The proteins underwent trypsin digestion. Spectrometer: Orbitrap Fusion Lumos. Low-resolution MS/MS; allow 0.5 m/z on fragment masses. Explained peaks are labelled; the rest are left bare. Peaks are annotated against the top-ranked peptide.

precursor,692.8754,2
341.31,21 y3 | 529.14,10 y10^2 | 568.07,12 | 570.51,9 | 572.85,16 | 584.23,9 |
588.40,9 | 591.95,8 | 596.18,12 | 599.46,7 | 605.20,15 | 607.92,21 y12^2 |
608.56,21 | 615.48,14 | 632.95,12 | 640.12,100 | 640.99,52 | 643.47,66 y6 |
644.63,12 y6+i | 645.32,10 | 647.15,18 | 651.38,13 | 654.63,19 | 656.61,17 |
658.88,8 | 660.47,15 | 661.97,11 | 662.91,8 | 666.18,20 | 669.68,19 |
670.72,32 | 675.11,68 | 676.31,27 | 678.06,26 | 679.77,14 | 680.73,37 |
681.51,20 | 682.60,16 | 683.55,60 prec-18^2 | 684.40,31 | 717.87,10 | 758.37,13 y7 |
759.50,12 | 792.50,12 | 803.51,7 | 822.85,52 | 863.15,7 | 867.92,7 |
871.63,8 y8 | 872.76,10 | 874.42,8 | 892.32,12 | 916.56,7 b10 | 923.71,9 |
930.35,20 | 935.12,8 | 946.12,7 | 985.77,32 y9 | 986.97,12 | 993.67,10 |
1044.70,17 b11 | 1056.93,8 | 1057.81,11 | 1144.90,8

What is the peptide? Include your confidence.
VAASANLDSSKPPK
Assignment confidence: 99%

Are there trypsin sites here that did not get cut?
No site was missed.